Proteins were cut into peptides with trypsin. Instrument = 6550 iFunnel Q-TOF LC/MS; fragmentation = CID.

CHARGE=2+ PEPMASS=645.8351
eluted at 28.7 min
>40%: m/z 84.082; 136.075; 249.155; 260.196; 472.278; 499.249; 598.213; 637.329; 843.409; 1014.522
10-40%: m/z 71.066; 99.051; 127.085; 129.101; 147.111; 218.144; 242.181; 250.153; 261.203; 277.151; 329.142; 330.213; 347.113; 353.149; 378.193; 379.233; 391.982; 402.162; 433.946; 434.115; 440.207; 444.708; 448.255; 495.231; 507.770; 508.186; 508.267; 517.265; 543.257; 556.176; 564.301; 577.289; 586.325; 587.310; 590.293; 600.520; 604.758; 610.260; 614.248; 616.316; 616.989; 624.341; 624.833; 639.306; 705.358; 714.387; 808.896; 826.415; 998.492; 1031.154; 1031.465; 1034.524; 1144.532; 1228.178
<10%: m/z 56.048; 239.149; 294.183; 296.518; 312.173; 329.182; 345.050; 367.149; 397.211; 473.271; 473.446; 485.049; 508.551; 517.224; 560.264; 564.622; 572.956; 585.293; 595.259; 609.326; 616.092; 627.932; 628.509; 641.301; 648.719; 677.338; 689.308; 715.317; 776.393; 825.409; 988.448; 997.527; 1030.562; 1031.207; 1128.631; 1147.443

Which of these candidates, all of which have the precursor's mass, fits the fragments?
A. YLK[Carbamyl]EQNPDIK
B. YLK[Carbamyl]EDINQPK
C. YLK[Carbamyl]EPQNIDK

Chosen: A (YLK[Carbamyl]EQNPDIK).

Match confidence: good, 90%
Interpreted peaks: 147.11 = y_1, 260.20 = y_2, 472.28 = y_4, 586.33 = y_5, 714.39 = y_6, 843.41 = y_7, 1014.52 = y_8, 507.77 = y_8^2, 564.30 = y_9^2, 277.15 = b_2, 448.26 = b_3, 577.29 = b_4, 705.36 = b_5, 1031.47 = b_8, 129.10 = y_1-18, 825.41 = y_7-18, 499.25 = y_8-17^2, 560.26 = b_4-17, 249.16 = a_2, 637.33 = p-17^2, 84.08 = imm(K-17), 136.08 = imm(Y)